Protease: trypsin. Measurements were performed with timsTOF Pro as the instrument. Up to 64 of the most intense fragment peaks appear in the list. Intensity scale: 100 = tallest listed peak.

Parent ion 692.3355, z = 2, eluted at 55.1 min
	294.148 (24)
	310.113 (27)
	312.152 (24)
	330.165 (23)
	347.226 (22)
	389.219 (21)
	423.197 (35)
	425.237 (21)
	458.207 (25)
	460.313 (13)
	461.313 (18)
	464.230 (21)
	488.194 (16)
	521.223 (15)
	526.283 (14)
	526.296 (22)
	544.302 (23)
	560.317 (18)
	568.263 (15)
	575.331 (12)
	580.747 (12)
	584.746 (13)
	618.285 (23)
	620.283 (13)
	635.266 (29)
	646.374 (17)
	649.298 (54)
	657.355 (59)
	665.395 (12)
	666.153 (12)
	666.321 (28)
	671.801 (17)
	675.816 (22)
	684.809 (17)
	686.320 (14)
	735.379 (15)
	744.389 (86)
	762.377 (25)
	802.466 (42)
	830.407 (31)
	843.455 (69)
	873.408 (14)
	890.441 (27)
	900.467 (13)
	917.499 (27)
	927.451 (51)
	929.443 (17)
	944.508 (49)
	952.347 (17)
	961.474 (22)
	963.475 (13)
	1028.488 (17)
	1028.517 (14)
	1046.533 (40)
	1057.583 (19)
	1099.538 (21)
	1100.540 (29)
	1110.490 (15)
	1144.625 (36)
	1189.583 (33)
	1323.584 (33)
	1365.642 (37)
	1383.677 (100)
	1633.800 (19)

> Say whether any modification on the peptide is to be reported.
No, there is none to report.

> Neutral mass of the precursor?
The m/z less the proton mass (1.00728), all multiplied by 2, is 1382.656 Da.

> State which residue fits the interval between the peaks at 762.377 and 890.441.
Taking the difference yields 128.064, in agreement with glutamine (Q), residue mass 128.059.

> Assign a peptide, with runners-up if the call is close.
* GHDLAQIMEDVR (99%)

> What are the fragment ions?
y3 at 389.22, y5 at 649.30, y6 at 762.38, y7 at 890.44, y8 at 961.47, y10 at 1189.58, b3 at 310.11, b4 at 423.20, b7 at 735.38, b10 at 1110.49, y7-NH3 at 873.41

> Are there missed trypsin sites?
None were missed.

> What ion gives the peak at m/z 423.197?
m/z 423.197 represents b4, namely the first 4 residues (GHDL), charge 1+.

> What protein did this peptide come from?
Keratin 18b (LOC116067747, A0A8C9WYQ6, Sander lucioperca), residues 258 to 269.

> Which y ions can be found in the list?
y3, y5, y6, y7, y8 and y10.